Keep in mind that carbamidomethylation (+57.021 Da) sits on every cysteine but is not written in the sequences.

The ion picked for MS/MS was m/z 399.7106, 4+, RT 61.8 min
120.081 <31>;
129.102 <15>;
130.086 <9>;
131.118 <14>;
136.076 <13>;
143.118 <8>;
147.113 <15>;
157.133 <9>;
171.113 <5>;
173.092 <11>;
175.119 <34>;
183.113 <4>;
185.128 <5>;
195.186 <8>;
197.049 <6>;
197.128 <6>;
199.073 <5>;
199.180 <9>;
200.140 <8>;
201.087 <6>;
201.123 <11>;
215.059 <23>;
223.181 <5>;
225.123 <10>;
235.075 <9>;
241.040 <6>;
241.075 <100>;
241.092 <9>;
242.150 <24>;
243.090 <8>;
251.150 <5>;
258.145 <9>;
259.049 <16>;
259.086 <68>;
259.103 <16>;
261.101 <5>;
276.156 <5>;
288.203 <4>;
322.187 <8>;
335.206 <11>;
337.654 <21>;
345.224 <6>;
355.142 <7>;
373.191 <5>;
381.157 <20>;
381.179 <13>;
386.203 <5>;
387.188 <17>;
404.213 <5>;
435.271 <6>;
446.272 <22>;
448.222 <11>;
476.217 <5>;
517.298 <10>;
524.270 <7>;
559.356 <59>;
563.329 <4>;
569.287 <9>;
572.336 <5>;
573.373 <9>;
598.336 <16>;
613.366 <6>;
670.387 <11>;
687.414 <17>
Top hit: HGVDHQVISVTFEK (confidence 0.90)
PTMs: none
Monoisotopic mass: 1594.8104 Da
Matched intensity: 15%
From protein: Spliceosome associated factor 3, U4/U6 recycling protein (SART3, Q15020)
Protein positions: 392-405
Taxon: Homo sapiens
Stretches of unproven order: H1-Q6, I8-V10, T11-F12
Explained peaks:
120.08: imm. F
129.10: y1-H2O
130.09: y1-NH3
147.11: y1
258.15: y2-H2O
276.16: y2
337.65: b6++
387.19: b7++
524.27: y4

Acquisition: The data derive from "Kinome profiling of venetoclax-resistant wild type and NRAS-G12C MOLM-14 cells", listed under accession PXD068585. The material is from Homo sapiens. Sample conditions: strain: MOLM-14; material: cells; genotype: NRAS G12C; extract: multiplexed kinase inhibitor bead enrichment. The sample was digested using trypsin. Which instrument and fragmentation? Q Exactive HF and HCD.